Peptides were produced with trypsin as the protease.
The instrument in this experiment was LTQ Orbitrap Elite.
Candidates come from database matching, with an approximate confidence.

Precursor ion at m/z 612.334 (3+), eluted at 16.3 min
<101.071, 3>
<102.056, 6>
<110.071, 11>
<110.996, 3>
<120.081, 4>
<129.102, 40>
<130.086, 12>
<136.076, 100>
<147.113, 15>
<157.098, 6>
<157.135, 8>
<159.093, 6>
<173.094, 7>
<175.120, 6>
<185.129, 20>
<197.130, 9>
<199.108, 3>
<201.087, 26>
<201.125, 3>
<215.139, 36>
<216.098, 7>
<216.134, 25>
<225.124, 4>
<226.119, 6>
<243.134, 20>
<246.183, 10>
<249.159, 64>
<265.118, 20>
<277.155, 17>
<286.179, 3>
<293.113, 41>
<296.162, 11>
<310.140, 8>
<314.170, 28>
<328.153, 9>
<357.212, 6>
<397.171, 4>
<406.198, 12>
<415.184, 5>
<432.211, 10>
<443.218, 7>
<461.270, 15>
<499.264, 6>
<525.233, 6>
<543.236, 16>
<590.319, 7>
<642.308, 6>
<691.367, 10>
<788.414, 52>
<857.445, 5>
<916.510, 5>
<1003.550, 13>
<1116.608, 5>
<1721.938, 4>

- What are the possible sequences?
  IYELAEISKPTESQVK [confident]

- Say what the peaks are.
  147.11 y1, 246.18 y2, 461.27 y4, 691.37 y6, 788.41 y7, 916.51 y8, 1003.55 y9, 277.16 b2, 406.20 b3, 590.32 b5, 129.10 y1-18, 130.09 y1-17, 357.21 y3-17, 249.16 a2, 157.14 int. LA-28, 173.09 int. AE-28, 185.13 int. LA, 199.11 int. PT, 201.09 int. AE, 201.13 int. IS, 215.14 int. EL-28, 216.10 int. SQ, 216.13 int. SK, 225.12 int. EL-18, 243.13 int. EL, 265.12 int. YE-28, 293.11 int. YE, 296.16 int. ELA-18, 310.14 int. PTE-18, 314.17 int. ELA, 328.15 int. PTE, 415.18 int. PTES, 642.31 int. PTESQV, 101.07 Q immonium, 102.06 E immonium, 136.08 Y immonium

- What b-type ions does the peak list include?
  b2, b3 and b5.

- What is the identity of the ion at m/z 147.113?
  Peak at m/z 147.113, assigned y1: the last residue (K), charge 1+.

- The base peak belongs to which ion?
  The ion at m/z 136.076 is Y immonium, corresponding to the immonium ion of tyrosine.

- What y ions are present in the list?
  y1, y2, y4, y6, y7, y8 and y9.